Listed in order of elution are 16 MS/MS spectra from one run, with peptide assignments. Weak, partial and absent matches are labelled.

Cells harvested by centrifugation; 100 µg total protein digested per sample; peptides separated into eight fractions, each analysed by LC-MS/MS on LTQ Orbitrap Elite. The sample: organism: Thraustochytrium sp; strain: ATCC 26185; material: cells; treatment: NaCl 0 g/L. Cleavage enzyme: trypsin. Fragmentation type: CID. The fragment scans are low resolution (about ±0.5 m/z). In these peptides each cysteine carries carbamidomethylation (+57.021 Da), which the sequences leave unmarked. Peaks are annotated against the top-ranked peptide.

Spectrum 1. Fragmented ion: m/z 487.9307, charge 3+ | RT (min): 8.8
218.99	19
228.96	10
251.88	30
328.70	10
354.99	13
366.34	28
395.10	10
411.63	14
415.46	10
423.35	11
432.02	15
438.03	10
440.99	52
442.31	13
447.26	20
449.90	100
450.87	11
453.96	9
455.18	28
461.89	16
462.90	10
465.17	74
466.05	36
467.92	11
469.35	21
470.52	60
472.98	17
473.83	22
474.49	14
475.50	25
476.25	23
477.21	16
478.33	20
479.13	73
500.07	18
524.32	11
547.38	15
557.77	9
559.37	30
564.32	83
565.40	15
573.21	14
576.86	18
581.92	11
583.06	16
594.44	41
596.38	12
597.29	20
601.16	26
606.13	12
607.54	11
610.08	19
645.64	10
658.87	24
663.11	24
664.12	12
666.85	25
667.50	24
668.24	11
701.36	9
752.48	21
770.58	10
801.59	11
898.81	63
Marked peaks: 559.37 y4 | 801.59 y6 +NQ | 898.81 y7 +P | 449.90 y7(2+) | 606.13 y10(2+) +NVV | 663.11 y11(2+) +N | 465.17 b4 | 564.32 b5 +V | 594.44 b10(2+) | 447.26 b4-H2O | 366.34 b3 or y9(3+) | 565.40 b5 iso1
Proposed sequence: HNNVVPNQHFKK [probable, 90%]
Backbone bonds with an ion: 7 of 11; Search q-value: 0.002; Neutral mass: 1460.770 Da; Order not shown by the fragments: N3-V4, N7-Q8, H9-F10

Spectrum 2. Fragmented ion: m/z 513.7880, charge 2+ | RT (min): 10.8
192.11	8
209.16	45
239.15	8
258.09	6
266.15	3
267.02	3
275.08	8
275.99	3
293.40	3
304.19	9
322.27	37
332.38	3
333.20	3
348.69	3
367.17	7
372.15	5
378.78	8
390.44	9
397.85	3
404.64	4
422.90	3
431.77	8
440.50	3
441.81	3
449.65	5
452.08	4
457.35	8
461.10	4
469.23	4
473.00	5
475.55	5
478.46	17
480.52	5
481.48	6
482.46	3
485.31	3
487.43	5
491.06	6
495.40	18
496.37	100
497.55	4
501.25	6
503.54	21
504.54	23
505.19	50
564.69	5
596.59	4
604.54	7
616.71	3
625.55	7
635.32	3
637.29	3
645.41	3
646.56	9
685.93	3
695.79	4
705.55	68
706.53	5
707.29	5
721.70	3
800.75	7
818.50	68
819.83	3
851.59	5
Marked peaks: 390.44 y3 +QSR | 503.54 y4 +L | 604.54 y5 +T | 705.55 y6 +T | 818.50 y7 +L | 478.46 y8(2+) +H | 209.16 b2 +AH | 322.27 b3 +L | 304.19 b3-H2O | 505.19 p-H2O(2+) | 706.53 y6 iso1
Proposed sequence: AHLTTLQSR [probable, 95%]
Backbone bonds with an ion: 6 of 8; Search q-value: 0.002; Neutral mass: 1025.561 Da; Order not shown by the fragments: Q7-R9

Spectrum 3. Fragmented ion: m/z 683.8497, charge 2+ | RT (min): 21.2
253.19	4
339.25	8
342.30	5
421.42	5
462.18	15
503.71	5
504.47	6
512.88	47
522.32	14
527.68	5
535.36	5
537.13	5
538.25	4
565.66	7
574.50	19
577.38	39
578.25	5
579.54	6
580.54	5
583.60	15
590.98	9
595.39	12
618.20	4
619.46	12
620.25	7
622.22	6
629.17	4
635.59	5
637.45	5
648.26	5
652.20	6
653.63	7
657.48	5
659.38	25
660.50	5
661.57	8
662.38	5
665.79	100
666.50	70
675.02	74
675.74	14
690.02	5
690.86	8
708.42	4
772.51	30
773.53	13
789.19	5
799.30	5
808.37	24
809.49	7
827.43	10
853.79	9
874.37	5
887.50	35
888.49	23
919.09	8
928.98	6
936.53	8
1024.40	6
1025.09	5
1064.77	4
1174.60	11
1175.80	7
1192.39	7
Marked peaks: 421.42 y3 +FVR | 522.32 y4 +T | 659.38 y5 +H | 772.51 y6 +L | 887.50 y7 +D | 512.88 y8(2+) +H | 590.98 y10(2+) +GV | 619.46 y11(2+) +G | 595.39 b6 | 708.42 b7 +L | 462.18 b5-H2O | 827.43 b8-H2O | 1174.60 b11-H2O | 675.02 p-H2O(2+) | 660.50 y5 iso1 | 773.53 y6 iso1 | 888.49 y7 iso1
Proposed sequence: EGGVHDLHTFVR [confident, 99%]
Backbone bonds with an ion: 8 of 11; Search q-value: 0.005; Neutral mass: 1365.685 Da; Order not shown by the fragments: G3-V4, F10-R12

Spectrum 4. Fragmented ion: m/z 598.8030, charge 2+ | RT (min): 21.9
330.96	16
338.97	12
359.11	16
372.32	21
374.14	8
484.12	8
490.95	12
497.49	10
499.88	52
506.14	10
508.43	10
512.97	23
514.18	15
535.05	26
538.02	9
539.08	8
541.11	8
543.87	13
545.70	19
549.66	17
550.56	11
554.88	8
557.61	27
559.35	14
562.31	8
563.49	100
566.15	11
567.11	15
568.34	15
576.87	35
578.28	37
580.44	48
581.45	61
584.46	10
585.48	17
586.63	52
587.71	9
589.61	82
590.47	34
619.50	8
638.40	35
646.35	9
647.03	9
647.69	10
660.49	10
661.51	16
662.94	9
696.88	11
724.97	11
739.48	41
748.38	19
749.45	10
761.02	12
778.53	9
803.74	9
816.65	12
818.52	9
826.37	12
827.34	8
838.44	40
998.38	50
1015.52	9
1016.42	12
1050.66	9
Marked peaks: 581.45 y5 | 638.40 y6 +G | 739.48 y7 +T | 838.44 y8 +V | 998.38 y9 +C | 499.88 y9(2+) | 359.11 b3 +VVC | 559.35 b5 +VT | 1050.66 b10 | 589.61 p-H2O(2+)
Proposed sequence: VVCVTGEAAYK [probable, 95%]
Backbone bonds with an ion: 6 of 10; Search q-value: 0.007; Neutral mass: 1195.591 Da; Order not shown by the fragments: E7-Y10

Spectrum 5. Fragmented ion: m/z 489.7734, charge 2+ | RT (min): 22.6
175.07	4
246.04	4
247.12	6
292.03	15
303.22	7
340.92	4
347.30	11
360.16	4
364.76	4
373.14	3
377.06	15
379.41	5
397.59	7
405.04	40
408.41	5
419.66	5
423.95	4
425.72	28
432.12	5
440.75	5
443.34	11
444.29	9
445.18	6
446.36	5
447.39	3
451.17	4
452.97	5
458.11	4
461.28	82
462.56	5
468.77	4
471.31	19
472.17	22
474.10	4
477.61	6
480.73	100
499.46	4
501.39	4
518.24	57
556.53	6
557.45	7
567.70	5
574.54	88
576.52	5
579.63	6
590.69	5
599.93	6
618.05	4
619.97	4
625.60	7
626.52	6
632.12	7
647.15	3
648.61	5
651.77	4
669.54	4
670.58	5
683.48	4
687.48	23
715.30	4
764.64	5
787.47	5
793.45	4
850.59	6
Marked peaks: 175.07 y1 +R | 246.04 y2 +A | 347.30 y3 +T | 461.28 y4 +N | 574.54 y5 +I | 687.48 y6 +L | 850.59 y7 +Y | 425.72 y7(2+) | 292.03 b3 +GAY | 405.04 b4 +L | 518.24 b5 +I | 443.34 y4-H2O | 787.47 b8-NH3 | 480.73 p-H2O(2+)
Proposed sequence: GAYLINTAR [confident, 99%]
Backbone bonds with an ion: 7 of 8; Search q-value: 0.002; Neutral mass: 977.532 Da; Order not shown by the fragments: G1-A2

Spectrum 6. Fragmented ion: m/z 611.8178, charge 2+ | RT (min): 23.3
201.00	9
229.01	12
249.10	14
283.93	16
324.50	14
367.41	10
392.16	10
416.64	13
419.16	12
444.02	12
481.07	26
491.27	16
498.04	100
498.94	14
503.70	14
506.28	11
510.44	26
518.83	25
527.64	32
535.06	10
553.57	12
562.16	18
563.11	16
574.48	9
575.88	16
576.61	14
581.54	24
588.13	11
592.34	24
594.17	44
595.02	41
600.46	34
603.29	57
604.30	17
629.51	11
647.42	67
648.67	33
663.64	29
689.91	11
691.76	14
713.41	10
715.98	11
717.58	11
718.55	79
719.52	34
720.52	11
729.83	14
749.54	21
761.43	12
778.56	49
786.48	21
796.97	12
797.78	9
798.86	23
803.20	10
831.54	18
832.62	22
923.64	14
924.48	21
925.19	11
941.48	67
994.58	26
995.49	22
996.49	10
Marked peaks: 510.44 y4 | 647.42 y5 +H | 324.50 y5(2+) | 718.55 y6 +A | 831.54 y7 +I | 994.58 y8 +Y | 498.04 y8(2+) | 392.16 b3 +VEY | 576.61 b5 +IA | 713.41 b6 +H | 603.29 p-H2O(2+) | 719.52 y6 iso1
Proposed sequence: VEYIAHSFTR [probable, 85%]; alternatively something unlisted [unlikely, 15%]
Backbone bonds with an ion: 5 of 9; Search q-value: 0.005; Neutral mass: 1221.621 Da; Order not shown by the fragments: V1-E2, S7-R10

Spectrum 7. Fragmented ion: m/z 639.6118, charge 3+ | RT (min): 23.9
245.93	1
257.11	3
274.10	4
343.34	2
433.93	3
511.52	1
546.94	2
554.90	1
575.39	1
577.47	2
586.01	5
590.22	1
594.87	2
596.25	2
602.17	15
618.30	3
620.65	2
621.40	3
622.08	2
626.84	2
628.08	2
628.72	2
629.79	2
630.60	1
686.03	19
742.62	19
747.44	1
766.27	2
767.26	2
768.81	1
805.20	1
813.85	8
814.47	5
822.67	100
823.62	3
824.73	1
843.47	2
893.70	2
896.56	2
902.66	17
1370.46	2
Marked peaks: 433.93 y4 | 546.94 y5 +I | 274.10 y5(2+) | 618.30 y6 +A | 586.01 b10(2+) | 686.03 b12(2+) +EA | 742.62 y13(2+) or b13(2+)
Proposed sequence: SDTEEM[Oxidation]FGEKEAIDDGK [possible, 50%]; alternatively something unlisted [possible, 50%]
Neutral mass: 1915.814 Da

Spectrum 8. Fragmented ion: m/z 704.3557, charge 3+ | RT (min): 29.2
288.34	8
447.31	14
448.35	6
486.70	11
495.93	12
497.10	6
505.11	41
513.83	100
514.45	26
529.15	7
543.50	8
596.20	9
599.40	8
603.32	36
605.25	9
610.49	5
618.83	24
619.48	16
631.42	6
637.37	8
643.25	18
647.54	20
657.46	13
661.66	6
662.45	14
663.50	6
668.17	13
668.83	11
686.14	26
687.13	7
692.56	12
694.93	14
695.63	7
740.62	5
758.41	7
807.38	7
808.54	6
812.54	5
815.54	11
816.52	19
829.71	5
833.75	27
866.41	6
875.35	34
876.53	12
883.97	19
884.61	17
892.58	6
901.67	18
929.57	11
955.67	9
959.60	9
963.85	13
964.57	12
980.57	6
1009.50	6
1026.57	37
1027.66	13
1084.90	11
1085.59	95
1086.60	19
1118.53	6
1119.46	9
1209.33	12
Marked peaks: 447.31 y3 +HYK | 657.46 y5 +PL | 758.41 y6 +T | 815.54 y7 +G | 929.57 y8 +N | 1026.57 y9 +P | 513.83 y9(2+) | 618.83 y11(2+) +PL | 740.62 y13(2+) +KD | 833.75 y15(2+) +GE | 883.97 y16(2+) +T | 643.25 y17(3+) +C | 875.35 b8 | 486.70 b9(2+) +P | 1085.59 b10 +L | 543.50 b10(2+) | 901.67 b17(2+) | 892.58 b17-H2O(2+) | 448.35 y3 iso1 | 876.53 b8 iso1 | 1027.66 y9 iso1 | 1086.60 b10 iso1
Proposed sequence: ALCTGEKDPLPNGTPLHYK [confident, 99%]
Backbone bonds with an ion: 13 of 18; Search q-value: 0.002; Neutral mass: 2110.045 Da; Order not shown by the fragments: A1-L2, G5-E6, K7-D8, P15-L16, Y18-K19

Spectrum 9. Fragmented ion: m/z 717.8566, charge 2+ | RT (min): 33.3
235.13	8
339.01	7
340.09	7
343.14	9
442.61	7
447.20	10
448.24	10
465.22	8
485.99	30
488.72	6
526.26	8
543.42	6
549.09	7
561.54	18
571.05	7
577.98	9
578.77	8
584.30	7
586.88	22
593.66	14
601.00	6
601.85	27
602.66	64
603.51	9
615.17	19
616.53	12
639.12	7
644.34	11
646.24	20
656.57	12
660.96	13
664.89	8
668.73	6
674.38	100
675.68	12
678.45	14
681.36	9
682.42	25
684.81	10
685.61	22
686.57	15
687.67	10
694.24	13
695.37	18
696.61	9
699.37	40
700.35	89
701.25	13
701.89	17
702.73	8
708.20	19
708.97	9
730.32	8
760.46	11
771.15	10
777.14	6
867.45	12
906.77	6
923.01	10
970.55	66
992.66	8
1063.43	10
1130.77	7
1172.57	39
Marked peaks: 646.24 y6 | 760.46 y7 +N | 970.55 y9 +PL | 485.99 y9(2+) | 543.42 y10(2+) +D | 1172.57 y11 +S | 586.88 y11(2+) | 465.22 b4 | 447.20 b4-H2O | 235.13 a2
Proposed sequence: YVSDPLNGM[Oxidation]GPIR [probable, 85%]; alternatively something unlisted [unlikely, 15%]
Backbone bonds with an ion: 5 of 12; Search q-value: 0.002; Neutral mass: 1433.699 Da; Order not shown by the fragments: Y1-V2, P5-L6, G8-R13

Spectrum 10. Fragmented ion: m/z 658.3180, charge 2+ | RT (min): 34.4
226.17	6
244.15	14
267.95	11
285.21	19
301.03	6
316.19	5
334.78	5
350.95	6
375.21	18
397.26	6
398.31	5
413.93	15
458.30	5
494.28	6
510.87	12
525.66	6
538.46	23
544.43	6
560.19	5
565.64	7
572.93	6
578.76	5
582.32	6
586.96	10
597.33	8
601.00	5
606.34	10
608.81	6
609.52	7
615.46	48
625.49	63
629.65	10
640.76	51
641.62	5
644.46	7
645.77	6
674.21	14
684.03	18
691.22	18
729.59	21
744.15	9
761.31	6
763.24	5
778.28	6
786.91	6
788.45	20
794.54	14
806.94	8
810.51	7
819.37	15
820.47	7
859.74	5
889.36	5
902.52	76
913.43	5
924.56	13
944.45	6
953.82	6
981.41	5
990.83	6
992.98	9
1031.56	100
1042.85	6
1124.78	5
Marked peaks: 375.21 y3 +SLR | 538.46 y4 +Y | 625.49 y5 +S | 788.45 y6 +Y | 902.52 y7 +N | 1031.56 y8 +E | 572.93 y9(2+) +L | 285.21 b3 +NGL | 691.22 b6 +ENY | 778.28 b7 +S | 397.26 b4-NH3 | 674.21 b6-NH3 | 761.31 b7-NH3 | 924.56 b8-NH3 | 913.43 a8
Proposed sequence: NGLENYSYSLR [confident, 99%]
Backbone bonds with an ion: 7 of 10; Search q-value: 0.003; Neutral mass: 1314.621 Da; Order not shown by the fragments: N1-G2, S9-R11

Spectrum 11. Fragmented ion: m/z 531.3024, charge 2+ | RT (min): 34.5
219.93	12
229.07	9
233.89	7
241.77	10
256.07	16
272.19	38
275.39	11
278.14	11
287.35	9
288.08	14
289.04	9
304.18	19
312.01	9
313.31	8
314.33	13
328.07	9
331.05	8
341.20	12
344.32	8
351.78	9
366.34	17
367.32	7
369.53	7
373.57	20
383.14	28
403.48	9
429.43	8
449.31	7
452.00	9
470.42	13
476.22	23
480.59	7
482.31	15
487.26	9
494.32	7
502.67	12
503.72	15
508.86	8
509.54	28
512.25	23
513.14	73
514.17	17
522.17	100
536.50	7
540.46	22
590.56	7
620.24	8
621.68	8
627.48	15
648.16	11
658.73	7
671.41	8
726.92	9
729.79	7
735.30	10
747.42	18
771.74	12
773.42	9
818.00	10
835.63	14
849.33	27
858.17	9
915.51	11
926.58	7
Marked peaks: none
Proposed sequence: none found
Neutral mass: 1060.590 Da

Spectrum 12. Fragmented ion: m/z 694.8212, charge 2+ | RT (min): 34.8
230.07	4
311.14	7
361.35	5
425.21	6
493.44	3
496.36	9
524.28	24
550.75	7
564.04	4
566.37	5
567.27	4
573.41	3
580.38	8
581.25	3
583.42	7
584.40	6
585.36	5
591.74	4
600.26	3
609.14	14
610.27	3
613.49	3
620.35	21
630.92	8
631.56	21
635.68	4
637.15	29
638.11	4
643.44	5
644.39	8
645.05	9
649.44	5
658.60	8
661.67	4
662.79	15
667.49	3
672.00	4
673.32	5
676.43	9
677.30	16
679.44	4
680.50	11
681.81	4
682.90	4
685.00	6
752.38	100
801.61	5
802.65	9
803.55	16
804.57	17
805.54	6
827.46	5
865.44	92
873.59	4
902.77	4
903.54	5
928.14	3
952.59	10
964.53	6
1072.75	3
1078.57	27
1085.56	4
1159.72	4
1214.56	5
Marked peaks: 752.38 y6 | 865.44 y7 +L | 964.53 y8 +V | 1078.57 y9 +N | 311.14 b2 +YM[Oxidation] | 425.21 b3 +N | 524.28 b4 +V | 1085.56 b9 | 1214.56 b10 +E | 580.38 y4-H2O | 620.35 b5-NH3 | 676.43 b6-H2O | 496.36 a4 | 677.30 b6-NH3 or y5-H2O
Proposed sequence: YM[Oxidation]NVLGPM[Oxidation]FER [probable, 95%]
Backbone bonds with an ion: 6 of 10; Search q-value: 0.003; Neutral mass: 1387.628 Da; Order not shown by the fragments: Y1-M2, G6-F9

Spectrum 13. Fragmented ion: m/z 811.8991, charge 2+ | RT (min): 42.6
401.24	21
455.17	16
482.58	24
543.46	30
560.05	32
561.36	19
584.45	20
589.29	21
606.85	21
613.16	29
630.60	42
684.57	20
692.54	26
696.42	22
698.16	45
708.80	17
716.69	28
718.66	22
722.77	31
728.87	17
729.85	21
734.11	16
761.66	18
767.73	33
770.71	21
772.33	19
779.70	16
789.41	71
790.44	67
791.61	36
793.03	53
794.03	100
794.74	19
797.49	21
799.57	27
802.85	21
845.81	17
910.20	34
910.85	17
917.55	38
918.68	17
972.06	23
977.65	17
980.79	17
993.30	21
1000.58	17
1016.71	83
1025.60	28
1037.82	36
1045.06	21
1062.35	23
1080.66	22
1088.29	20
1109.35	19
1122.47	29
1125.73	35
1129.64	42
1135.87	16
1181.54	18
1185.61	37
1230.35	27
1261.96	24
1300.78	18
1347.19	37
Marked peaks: 543.46 y5 | 630.60 y6 +S | 917.55 y9 +DGD | 1016.71 y10 +V | 1129.64 y11 +I | 1080.66 b11 | 589.29 b6-H2O | 918.68 y9 iso1
Proposed sequence: GMTGFIVDGDSPGITR [likely, 70%]; alternatively something unlisted [unlikely, 30%]
Neutral mass: 1621.784 Da

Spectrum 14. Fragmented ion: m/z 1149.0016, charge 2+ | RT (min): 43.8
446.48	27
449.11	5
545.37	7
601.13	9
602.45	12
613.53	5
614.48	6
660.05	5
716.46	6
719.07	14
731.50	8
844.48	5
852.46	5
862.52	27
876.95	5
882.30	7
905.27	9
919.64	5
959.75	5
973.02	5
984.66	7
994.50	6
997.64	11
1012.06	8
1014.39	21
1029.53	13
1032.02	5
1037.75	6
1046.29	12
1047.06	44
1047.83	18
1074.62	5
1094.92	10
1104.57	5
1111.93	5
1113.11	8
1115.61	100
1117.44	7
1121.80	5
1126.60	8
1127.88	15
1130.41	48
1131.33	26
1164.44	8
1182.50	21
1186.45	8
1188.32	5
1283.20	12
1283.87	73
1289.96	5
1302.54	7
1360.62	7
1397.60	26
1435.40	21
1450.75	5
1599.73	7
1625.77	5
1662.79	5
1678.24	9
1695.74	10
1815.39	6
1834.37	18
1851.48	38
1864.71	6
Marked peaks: 446.48 y4 | 545.37 y5 +V | 602.45 y6 +G | 731.50 y7 +E | 862.52 y8 +M | 1115.61 y11 +PGV | 1186.45 y12 +A | 1283.87 y13 +P | 1397.60 y14 +N | 1014.39 b8 | 1182.50 b10 +PA | 1435.40 b13 +PGV | 1695.74 b15 +ME | 1851.48 b17 +GV | 844.48 y8-H2O | 882.30 b7-H2O | 997.64 b8-NH3 | 1164.44 b10-H2O
Proposed sequence: CWSSDTYNPAPGVMEGVP[Oxidation]SAR [probable, 90%]
Backbone bonds with an ion: 9 of 20; Neutral mass: 2295.989 Da; Order not shown by the fragments: C1-Y7, P11-V13, P18-R21

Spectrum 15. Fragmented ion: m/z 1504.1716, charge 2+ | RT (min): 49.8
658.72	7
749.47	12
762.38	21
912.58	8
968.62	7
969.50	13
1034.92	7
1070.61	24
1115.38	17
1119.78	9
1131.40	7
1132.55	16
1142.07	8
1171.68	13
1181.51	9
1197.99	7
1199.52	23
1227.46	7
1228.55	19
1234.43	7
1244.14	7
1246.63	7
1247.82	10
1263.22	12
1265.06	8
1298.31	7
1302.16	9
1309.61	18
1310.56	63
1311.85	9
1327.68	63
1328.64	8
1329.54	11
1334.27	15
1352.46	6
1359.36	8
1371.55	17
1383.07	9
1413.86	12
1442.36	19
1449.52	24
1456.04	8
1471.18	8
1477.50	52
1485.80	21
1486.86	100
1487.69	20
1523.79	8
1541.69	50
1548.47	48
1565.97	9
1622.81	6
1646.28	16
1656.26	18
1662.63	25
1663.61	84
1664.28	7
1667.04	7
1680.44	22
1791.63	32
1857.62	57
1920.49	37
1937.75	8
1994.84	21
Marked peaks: 749.47 y6 | 912.58 y7 +Y | 969.50 y8 +G | 1070.61 y9 +T | 1199.52 y10 +E | 1327.68 y11 +Q | 1541.69 y13 +VD | 1857.62 y16 +NSD | 1994.84 y17 +H | 1115.38 y19(2+) +FS | 1171.68 y20(2+) +L | 1228.55 y21(2+) +N | 1302.16 y22(2+) +F | 1565.97 b13 | 1937.75 b16 +DQE | 1181.51 y10-H2O | 1309.61 y11-H2O | 1310.56 y11-NH3 | 1523.79 y13-H2O | 762.38 b6-NH3 | 1132.55 b9-H2O | 1246.63 b10-H2O | 1449.52 b12-NH3 | 1662.63 b14-H2O | 1328.64 y11 iso1
Proposed sequence: QYIFNLFSHNSDVDQETGYNEEETK [confident, 99%]
Backbone bonds with an ion: 14 of 24; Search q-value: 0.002; Neutral mass: 3006.329 Da; Order not shown by the fragments: Q1-I3, F7-S8, N10-D12, N20-K25

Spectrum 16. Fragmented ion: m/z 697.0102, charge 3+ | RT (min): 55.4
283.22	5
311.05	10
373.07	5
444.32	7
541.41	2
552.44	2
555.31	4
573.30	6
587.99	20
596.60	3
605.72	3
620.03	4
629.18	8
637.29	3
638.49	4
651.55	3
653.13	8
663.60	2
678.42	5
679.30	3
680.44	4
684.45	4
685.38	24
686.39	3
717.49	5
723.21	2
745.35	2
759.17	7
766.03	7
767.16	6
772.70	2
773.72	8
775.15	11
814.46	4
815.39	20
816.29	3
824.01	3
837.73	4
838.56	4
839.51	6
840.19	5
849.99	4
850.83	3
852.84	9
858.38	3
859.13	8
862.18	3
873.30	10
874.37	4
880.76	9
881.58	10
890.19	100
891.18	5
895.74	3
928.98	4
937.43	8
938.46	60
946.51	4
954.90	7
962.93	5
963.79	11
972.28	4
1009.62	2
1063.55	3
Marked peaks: 373.07 y3 +PEK | 444.32 y4 +A | 573.30 y5 +E | 815.39 y7 +LE | 1063.55 y9 +TF | 717.49 y12(2+) +ELK | 890.19 y15(2+) +SEE | 963.79 y16(2+) +F | 311.05 b2 +YF | 283.22 a2 | 685.38 b11-H2O(2+) or y6-NH3 | 816.29 y7 iso1
Proposed sequence: YFSEEELKTFLEEAPEK [confident, 99%]
Backbone bonds with an ion: 8 of 16; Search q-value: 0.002; Neutral mass: 2088.009 Da; Order not shown by the fragments: S3-E5, E6-K8, T9-F10, L11-E12, P15-K17